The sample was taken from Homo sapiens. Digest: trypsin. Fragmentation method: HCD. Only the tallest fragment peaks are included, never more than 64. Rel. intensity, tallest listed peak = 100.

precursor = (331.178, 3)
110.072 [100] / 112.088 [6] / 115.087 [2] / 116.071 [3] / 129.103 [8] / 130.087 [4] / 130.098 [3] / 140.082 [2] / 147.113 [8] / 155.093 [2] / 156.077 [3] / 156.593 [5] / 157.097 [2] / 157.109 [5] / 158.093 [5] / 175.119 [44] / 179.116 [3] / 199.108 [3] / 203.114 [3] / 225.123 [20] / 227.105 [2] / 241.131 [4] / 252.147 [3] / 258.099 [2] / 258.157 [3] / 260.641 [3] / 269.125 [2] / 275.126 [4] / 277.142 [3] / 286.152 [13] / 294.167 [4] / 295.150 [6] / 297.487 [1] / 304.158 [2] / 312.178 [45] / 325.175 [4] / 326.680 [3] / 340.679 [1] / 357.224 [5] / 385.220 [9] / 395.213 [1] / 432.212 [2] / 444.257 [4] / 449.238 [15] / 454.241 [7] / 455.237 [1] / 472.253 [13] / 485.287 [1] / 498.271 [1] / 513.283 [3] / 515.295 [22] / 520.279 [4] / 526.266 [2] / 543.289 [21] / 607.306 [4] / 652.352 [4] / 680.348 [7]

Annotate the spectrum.
immonium H at 110.072, y2 at 312.178, y1 at 175.119, a5 at 515.295, b5 at 543.289, y3++ at 225.123, y3 at 449.238, b4 at 472.253, b2 at 286.152, b3 at 385.220, b6 at 680.348, b4-H2O at 454.241, immonium R-NH3 at 112.088, y2-NH3 at 295.150, y1-H2O at 157.109, a3 at 357.224, y2++ at 156.593, y1-NH3 at 158.093, precursor-H2O+++ at 325.175, y5 at 607.306, a4 at 444.257, int(HH) at 275.126, y4 at 520.279, a6 at 652.352, y2-H2O at 294.167, y4++ at 260.641, a2 at 258.157, y3-NH3 at 432.212, b2-NH3 at 269.125, b5-NH3 at 526.266, y5++ at 304.158, b6++ at 340.679

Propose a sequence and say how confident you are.
REVSAHHR
Match probability: 0.99

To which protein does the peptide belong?
Cyclin-dependent kinase 11A (CDK11A, Q9UQ88), residues 197 to 204 (shared; other genes: 1).

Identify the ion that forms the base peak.
At m/z 110.072 the ion is immonium H, which denotes the immonium ion of histidine.